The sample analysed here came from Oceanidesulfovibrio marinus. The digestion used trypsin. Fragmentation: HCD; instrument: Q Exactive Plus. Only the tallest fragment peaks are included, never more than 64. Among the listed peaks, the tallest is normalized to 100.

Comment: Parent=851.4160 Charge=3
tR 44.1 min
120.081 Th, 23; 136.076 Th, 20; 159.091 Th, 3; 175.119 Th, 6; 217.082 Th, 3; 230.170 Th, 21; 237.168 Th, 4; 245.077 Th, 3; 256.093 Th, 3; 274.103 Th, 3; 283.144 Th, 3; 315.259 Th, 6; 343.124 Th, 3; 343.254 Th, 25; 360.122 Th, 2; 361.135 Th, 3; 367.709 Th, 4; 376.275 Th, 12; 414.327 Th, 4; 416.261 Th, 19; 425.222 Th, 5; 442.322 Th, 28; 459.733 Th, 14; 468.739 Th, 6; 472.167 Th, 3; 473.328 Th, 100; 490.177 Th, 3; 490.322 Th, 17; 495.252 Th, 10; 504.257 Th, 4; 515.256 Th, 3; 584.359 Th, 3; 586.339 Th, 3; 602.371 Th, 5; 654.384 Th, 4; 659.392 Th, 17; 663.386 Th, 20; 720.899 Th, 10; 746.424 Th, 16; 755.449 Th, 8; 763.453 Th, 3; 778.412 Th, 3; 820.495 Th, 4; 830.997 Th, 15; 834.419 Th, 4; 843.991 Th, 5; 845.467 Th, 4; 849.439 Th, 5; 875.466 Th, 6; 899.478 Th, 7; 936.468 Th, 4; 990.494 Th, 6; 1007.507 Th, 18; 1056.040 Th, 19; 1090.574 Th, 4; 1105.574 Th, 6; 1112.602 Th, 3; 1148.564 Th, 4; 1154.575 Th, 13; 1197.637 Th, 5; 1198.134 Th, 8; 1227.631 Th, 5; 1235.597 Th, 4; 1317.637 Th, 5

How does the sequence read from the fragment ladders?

The uncharged mass of the precursor at m/z 851.4160 (3+) is 2551.226 Da.

In the y series, reading runs from the C-terminus and begins at water plus a proton (19.018):
y1 376.275: +357.257 = K(+229.16)
y2 473.328: +97.053 = P
y3 602.371: +129.043 = E
y4 659.392: +57.021 = G
y5 746.424: +87.032 = S
y6 875.466: +129.042 = E
y7 990.494: +115.028 = D
y9 1148.564: +158.070 = a gap (could be A + S, or G + T, in either order)
y10 1235.597: +87.033 = S
Interval from the last y ion to the full peptide (MH+): 1316.64 = a gap of unknown composition

With a proton (1.007) as the starting point, the b ladder from the N-terminus reads:
b1 343.254: +342.247 = L/I with the terminal +229.16
b2 490.322: +147.068 = F
b? 849.439: +359.117 = a gap of unknown composition
b? 936.468: +87.029 = S
b? 1007.507: +71.039 = A
b? 1154.575: +147.068 = F
b? 1317.637: +163.062 = Y

From these steps alone: [TMT6plex]-LF<359.117>SAFYS<158.070>DESGEPK[TMT6plex]. Any L could be I.

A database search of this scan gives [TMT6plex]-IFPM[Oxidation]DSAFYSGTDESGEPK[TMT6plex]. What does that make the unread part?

PM[Oxidation]D weighs 359.115, for the gap of 359.117.
GT weighs 158.069, for the gap of 158.070.
Whole peptide: calculated 2551.219 Da, measured 2551.226.

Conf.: 98%
Peak identities: 376.28 y1 +K[TMT6plex], 473.33 y2 +P, 237.17 y2++, 602.37 y3 +E, 659.39 y4 +G, 746.42 y5 +S, 875.47 y6 +E, 990.49 y7 +D, 1148.56 y9 +GT, 1235.60 y10 +S, 343.25 b1 +[TMT6plex]-I, 490.32 b2 +F, 849.44 b5 +PM[Oxidation]D, 936.47 b6 +S, 1007.51 b7 +A, 1154.58 b8 +F, 1317.64 b9 +Y, 584.36 y3-H2O, 1090.57 b8-CH4SO, 315.26 a1, 217.08 int(TD), 245.08 int(DE), 256.09 int(DSA-H2O), 274.10 int(DSA), 360.12 int(PM[Oxidation]D), 361.14 int(SGTD), 120.08 immonium F, 136.08 immonium Y, 230.17 tag ion